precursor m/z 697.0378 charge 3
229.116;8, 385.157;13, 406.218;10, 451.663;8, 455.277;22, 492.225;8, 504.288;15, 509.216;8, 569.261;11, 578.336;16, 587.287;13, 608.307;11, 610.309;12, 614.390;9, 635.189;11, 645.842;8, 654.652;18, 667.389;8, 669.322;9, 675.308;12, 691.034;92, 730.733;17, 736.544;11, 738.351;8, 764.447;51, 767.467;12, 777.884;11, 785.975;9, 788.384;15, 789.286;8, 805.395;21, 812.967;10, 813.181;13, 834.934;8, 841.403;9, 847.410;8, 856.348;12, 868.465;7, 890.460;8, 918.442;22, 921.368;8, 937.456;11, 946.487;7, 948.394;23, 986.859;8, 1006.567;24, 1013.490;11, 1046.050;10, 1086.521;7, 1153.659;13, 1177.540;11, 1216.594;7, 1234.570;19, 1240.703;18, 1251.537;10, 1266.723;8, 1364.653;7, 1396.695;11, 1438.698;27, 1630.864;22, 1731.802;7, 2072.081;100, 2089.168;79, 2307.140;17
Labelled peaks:
691.03 p-H2O³⁺
764.45 y6
1006.57 y9
918.44 b8-H2O
1153.66 y10
587.29 b5-H2O
1266.72 y11
890.46 b16²⁺
667.39 y5
492.23 b4
Candidate: EPAH[Carbamidomethyl]LMSLFGGKPMIIYK
Reliability: 20%
Other candidates: [Carbamidomethyl]-EPAHLMSLFGGKPMIIYK (prob. 10%); E[Carbamidomethyl]PAHLMSLFGGKPMIIYK (prob. 10%)
The fragments leave the site open.
Measured neutral mass: 2088.092 Da

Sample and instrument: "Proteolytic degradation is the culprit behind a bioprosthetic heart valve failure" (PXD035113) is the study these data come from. The biological source of the sample is Homo sapiens. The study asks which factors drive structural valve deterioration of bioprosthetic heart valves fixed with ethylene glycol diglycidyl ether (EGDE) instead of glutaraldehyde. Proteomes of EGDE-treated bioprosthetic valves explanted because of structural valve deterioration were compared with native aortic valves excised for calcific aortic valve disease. The peptides result from digestion with trypsin. The experiment used maXis as its mass spectrometer.